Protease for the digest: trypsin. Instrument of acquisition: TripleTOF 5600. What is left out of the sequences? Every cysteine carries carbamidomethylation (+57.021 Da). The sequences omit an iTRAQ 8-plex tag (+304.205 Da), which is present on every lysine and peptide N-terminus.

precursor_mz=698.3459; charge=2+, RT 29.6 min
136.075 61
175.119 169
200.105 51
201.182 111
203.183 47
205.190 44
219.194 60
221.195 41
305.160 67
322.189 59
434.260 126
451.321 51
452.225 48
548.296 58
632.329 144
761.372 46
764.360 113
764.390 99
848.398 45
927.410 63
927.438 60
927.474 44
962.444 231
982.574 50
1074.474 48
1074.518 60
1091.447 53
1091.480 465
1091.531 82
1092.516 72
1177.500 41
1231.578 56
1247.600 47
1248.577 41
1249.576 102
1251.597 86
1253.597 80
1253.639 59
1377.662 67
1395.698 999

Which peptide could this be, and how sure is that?
ENSEYFFR
Est. probability: 0.99

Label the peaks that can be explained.
ion	m/z
p	1395.70
y7	962.44
y1	175.12
y4	632.33
b1	434.26
b4	764.36
y2-NH3	305.16
imm. Y	136.08
b5	927.44
b6	1074.52
y2	322.19
b2	548.30
y3-NH3	452.23
y5	761.37
y6	848.40

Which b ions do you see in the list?
b1, b2, b4, b5 and b6.

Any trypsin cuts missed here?
Count: 0.

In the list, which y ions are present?
y1, y2, y4, y5, y6 and y7.

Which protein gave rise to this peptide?
Titin (TTN, A0ABI8A553), residues 28582 to 28589.